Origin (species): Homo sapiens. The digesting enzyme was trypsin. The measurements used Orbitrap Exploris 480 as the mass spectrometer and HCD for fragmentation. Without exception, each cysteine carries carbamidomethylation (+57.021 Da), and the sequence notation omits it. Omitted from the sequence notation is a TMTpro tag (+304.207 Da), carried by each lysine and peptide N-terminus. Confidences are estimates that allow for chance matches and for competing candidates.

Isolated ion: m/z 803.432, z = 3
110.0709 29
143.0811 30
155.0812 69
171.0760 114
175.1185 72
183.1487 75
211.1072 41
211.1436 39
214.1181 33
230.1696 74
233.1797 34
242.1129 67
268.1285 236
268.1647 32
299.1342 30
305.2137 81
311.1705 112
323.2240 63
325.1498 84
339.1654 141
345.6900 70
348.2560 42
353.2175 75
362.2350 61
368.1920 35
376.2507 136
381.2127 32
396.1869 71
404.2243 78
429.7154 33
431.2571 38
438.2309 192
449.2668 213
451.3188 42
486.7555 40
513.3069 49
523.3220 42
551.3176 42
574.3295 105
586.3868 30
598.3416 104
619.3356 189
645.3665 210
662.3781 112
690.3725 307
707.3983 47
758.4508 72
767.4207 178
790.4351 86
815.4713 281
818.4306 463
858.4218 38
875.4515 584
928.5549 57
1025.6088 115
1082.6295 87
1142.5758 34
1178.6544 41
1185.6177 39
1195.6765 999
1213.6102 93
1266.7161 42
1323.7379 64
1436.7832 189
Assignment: GSP(+15.99)GAQGPP(+15.99)GAP(+15.99)GPLGIAGITGAR
Chance of being right: 75%
Lower-ranked matches: other, probability 25%
Peak identities: 143.0811 = int P(+15.99)G-CO, 155.0812 = int GP, 171.0760 = int P(+15.99)G, 175.1185 = y1, 183.1487 = int PL-CO, 211.1072 = int PP(+15.99), 211.1436 = int PL, 242.1129 = int P(+15.99)GA, 268.1285 = int GPP(+15.99), 268.1647 = int GPL, 299.1342 = int GAP(+15.99)G, 305.2137 = cleaved tag, 325.1498 = int GPP(+15.99)G, 339.1654 = int PP(+15.99)GA, 362.2350 = b1, 381.2127 = int P(+15.99)GPL, 396.1869 = int QGPP(+15.99), 404.2243 = y4, 431.2571 = b2-H2O, 438.2309 = int P(+15.99)GPLG, 449.2668 = b2, 513.3069 = y11++, 551.3176 = int P(+15.99)GPLGI, 574.3295 = y6, 598.3416 = y13++, 619.3356 = b4, 645.3665 = y7, 662.3781 = a5, 690.3725 = b5, 758.4508 = y8, 767.4207 = y17++, 790.4351 = a6, 815.4713 = y9, 818.4306 = b6, 858.4218 = b7-NH3, 875.4515 = b7, 928.5549 = y10, 1025.6088 = y11, 1082.6295 = y12, 1142.5758 = b10, 1178.6544 = y13-NH3, 1185.6177 = a11, 1195.6765 = y13, 1213.6102 = b11, 1266.7161 = y14, 1323.7379 = y15, 1436.7832 = y16